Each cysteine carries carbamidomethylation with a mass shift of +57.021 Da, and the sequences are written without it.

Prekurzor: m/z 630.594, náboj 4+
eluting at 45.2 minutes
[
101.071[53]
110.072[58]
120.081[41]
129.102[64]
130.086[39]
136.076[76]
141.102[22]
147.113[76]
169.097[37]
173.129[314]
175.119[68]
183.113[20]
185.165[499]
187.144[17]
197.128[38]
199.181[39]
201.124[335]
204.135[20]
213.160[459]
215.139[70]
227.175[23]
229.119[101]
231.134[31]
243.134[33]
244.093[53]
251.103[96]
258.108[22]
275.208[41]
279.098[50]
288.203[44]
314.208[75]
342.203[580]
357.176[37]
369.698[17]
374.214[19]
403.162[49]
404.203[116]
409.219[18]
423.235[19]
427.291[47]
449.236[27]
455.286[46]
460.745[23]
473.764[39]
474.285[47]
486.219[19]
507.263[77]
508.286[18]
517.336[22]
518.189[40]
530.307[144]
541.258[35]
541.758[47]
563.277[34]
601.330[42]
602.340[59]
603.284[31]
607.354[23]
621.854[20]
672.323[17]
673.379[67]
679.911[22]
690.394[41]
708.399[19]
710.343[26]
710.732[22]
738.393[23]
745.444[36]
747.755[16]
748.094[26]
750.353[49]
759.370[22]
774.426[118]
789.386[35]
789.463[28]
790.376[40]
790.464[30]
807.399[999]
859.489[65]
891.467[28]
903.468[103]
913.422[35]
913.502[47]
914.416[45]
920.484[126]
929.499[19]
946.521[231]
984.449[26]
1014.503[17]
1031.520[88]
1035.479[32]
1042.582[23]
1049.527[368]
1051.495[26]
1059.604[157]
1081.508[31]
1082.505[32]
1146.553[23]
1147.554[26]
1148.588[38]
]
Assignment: DYLATHVHSHPLLLALHGPSGVGK (90%)
Cleavages seen: 6 of 23
From protein: Torsin-4A (Tor4a, Q8BH02)
Assigned peaks: {"imm. H": 110.072, "y1-18": 129.102, "y1-17": 130.086, "imm. Y": 136.076, "y1": 147.113, "y2": 204.135, "a2": 251.103, "b2": 279.098, "y8(2+)": 369.698, "y7": 601.330, "y14(2+)": 679.911, "y8": 738.393, "y22(3+)": 747.755, "y22(3+) isotope": 748.094}
Probably mixed in: LDQETAQWLR (2+, m/z 630.32): y1 175.119, b2 229.119, y2 288.203, b3 357.176, y3 474.285, b4 486.219, y4 602.340, y5 673.379, y6 774.426, y7 903.468, y9 1146.553

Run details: The sample comes from Mus musculus. Digestion protease: trypsin. Which instrument and fragmentation? Q Exactive HF and HCD.